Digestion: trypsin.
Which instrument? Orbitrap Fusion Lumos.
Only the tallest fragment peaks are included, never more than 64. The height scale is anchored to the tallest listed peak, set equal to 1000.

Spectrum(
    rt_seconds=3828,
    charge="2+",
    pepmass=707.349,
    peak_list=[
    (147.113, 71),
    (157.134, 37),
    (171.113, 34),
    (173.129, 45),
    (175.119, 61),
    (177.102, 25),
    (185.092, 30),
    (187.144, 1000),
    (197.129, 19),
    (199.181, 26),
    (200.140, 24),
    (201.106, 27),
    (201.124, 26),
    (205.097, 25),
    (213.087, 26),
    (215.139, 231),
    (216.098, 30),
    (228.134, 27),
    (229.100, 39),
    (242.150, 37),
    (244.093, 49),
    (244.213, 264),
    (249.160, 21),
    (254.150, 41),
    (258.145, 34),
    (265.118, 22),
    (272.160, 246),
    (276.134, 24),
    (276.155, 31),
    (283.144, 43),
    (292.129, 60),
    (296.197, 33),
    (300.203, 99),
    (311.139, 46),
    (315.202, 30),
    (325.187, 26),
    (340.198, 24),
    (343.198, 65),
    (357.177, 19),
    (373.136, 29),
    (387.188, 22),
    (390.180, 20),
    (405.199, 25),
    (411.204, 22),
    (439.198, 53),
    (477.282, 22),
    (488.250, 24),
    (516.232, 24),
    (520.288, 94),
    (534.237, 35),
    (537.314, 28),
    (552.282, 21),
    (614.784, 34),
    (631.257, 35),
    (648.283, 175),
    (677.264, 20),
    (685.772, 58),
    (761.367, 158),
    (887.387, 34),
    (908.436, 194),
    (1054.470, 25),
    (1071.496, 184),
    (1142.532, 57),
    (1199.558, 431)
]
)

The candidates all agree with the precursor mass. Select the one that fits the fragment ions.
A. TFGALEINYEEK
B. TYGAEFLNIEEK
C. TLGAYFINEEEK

C, peptide TLGAYFINEEEK. The number of matched b and y ions is 3 for A, 4 for B and 13 for C.

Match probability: 99%
Annotation: [(147.113, "y1"), (171.113, "int. LG"), (187.144, "a2"), (197.129, "b2-18"), (200.140, "int. IN-28"), (215.139, "b2"), (216.098, "int. NE-28"), (228.134, "int. IN"), (242.150, "int. LGA"), (244.093, "int. NE"), (254.150, "b3-18"), (258.145, "y2-18"), (272.160, "b3"), (276.155, "y2"), (283.144, "int. YF-28"), (292.129, "int. GAY"), (311.139, "int. YF"), (315.202, "a4"), (325.187, "b4-18"), (343.198, "b4"), (357.177, "int. INE"), (373.136, "int. NEE"), (387.188, "y3-18"), (405.199, "y3"), (439.198, "int. GAYF"), (488.250, "b5-18"), (516.232, "y4-18"), (534.237, "y4"), (631.257, "y5-17"), (648.283, "y5"), (761.367, "y6"), (908.436, "y7"), (1054.470, "y8-17"), (1071.496, "y8"), (1142.532, "y9"), (1199.558, "y10")]